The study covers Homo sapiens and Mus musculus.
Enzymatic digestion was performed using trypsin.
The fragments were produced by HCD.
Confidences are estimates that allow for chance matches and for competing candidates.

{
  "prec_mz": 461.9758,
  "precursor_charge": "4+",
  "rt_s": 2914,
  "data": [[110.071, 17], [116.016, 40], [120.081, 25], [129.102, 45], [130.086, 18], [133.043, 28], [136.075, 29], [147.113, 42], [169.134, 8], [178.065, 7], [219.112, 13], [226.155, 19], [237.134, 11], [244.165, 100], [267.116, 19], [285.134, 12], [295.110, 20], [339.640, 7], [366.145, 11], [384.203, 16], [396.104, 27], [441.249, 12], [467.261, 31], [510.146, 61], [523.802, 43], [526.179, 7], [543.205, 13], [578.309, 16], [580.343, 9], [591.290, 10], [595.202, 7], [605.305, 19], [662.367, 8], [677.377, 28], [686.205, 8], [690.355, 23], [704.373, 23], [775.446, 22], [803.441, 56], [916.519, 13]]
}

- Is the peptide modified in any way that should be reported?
  Yes, the following: carbamidomethylation on C4 and carbamidomethylation on C5.

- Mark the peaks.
  y2 244.17
y1-H2O 129.10
y9++ 523.80
y1 147.11
y8++ 467.26
immonium Y 136.08
immonium C(cam) 133.04
b2 295.11
a2 267.12
y2-H2O 226.16
y1-NH3 130.09
b3 366.15
y10++ 580.34
b5 686.21
b4 526.18

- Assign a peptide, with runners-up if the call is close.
  YMAC(cam)C(cam)LLYRGDVVPK [0.99]

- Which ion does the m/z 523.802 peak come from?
  m/z 523.802 is identified as y9++, representing the last 9 residues (LYRGDVVPK), charge 2+.